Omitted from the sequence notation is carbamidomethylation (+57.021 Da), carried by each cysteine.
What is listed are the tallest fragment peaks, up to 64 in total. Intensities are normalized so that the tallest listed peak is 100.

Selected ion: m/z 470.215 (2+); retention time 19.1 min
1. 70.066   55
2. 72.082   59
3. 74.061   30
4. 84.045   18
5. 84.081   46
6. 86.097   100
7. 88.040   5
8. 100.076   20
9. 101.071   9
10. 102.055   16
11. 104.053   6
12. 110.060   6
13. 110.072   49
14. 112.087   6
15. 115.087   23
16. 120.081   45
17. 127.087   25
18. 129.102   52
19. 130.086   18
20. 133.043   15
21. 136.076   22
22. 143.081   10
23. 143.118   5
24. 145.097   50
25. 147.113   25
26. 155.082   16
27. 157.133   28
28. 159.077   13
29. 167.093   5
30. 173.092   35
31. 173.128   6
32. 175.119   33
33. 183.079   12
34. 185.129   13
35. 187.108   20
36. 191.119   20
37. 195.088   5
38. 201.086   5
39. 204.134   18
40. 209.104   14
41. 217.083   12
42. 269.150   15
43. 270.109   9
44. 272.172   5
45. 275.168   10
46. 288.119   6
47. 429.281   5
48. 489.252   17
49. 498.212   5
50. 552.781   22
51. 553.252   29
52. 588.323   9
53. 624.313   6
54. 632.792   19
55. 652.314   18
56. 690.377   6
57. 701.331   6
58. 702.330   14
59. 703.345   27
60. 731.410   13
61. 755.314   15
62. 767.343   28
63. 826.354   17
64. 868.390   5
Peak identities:
147.113 → y1
204.134 → y2
275.168 → y3
553.252 → y5
652.314 → y6
767.343 → y7
868.390 → y8
173.092 → b2
288.119 → b3
129.102 → y1-H2O
130.086 → y1-NH3
187.108 → y2-NH3
489.252 → y5-CH4SO
703.345 → y7-CH4SO
155.082 → b2-H2O
270.109 → b3-H2O
145.097 → a2
72.082 → imm(V)
74.061 → imm(T)
84.081 → imm(K-NH3)
88.040 → imm(D)
104.053 → imm(M)
What it could be:
1. ATDVMM[+15.9949]AGK: 0.50
2. ATDVM[+15.9949]MAGK: 0.45
The site of the modification is ambiguous.
Precursor neutral mass: 938.415 Da

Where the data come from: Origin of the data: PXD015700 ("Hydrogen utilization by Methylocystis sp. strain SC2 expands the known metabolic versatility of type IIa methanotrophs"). Sampled organism(s): Methylocystis hydrogenophila. Sample conditions: strain: SC2; material: cells. The proteins were cleaved with trypsin. Which instrument? Q Exactive.